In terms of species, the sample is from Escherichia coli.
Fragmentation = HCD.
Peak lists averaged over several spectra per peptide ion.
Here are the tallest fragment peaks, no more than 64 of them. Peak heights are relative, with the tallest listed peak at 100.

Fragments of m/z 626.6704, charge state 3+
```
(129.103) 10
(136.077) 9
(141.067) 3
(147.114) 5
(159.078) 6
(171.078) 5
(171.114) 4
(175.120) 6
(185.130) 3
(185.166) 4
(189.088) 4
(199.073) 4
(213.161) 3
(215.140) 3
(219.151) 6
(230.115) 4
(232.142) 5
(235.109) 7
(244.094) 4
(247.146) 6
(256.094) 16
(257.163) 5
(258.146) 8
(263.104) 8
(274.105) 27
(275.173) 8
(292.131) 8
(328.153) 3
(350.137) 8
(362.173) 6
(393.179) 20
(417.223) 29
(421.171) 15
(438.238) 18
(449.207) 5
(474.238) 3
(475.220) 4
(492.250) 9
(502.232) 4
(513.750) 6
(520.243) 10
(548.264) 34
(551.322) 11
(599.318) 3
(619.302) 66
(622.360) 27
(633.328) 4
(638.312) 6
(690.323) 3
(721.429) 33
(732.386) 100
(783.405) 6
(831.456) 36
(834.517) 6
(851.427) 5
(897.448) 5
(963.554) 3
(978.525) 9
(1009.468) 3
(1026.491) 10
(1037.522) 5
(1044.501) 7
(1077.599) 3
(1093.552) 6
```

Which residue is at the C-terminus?
Lysine [K].

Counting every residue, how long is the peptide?
It contains 16 residues.

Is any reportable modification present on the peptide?
The answer is no.

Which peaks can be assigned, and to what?
| m/z | ion |
|---|---|
| 129.103 | y1-H2O |
| 136.077 | imm Y |
| 147.114 | y1 |
| 189.088 | a2 |
| 199.073 | b2-H2O |
| 257.163 | y2-H2O |
| 258.146 | y2-NH3 |
| 275.173 | y2 |
| 438.238 | y3 |
| 513.750 | b9-H2O^2 |
| 551.322 | y4 |
| 622.360 | y5 |
| 721.429 | y6 |
| 783.405 | b7-H2O |
| 834.517 | y7 |
| 897.448 | b8-H2O |
| 963.554 | y8 |
| 1026.491 | b9-H2O |
| 1044.501 | b9 |
| 1077.599 | y9 |

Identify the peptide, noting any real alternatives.
ESTQNKLNEIVAIYQK
Probability correct: 99%
Other possibilities: nothing close

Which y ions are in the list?
y1, y2, y3, y4, y5, y6, y7, y8 and y9.

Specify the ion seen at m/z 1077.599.
That peak, m/z 1077.599, is y9: the last 9 residues (NEIVAIYQK), charge 1+.

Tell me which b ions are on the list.
b9.